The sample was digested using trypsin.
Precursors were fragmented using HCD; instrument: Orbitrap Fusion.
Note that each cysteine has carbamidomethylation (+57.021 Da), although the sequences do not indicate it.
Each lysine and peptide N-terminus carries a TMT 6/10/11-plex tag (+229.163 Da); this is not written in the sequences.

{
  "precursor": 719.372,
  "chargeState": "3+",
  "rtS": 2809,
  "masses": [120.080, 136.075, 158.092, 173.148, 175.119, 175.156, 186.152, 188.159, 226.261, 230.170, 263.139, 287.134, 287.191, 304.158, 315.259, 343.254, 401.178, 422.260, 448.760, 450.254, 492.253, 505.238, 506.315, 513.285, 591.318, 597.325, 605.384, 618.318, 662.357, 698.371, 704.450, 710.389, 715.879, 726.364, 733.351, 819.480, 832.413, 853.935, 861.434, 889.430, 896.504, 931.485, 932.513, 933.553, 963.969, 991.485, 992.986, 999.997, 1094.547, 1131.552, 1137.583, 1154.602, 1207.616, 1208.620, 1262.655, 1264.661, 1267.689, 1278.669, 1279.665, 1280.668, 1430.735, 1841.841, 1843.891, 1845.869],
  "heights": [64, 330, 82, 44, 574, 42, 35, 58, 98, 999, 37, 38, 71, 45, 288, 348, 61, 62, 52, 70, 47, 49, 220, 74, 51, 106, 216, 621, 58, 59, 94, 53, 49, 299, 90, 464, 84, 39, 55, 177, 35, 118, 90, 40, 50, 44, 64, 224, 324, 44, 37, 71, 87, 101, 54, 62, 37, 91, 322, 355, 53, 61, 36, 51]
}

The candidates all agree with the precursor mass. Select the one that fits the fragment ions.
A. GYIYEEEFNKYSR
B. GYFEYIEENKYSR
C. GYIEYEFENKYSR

The answer is GYFEYIEENKYSR, option B.

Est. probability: 0.99
What each peak is:
| m/z | ion |
|---|---|
| 175.119 | y1 +R |
| 896.504 | y5 |
| 448.760 | y5²⁺ |
| 513.285 | y6²⁺ +E |
| 1154.602 | y7 +E |
| 1267.689 | y8 +I |
| 1430.735 | y9 +Y |
| 715.879 | y9²⁺ |
| 853.935 | y11²⁺ +FE |
| 287.191 | b1 +G |
| 450.254 | b2 +Y |
| 597.325 | b3 +F |
| 726.364 | b4 +E |
| 889.430 | b5 +Y |
| 1131.552 | b7 +IE |
| 991.485 | b12²⁺ |
| 158.092 | y1-NH3 |
| 1137.583 | y7-NH3 |
| 422.260 | a2 |
| 698.371 | a4 |
| 861.434 | a5 |
| 120.080 | imm. F |
| 136.075 | imm. Y |
| 230.170 | tag ion |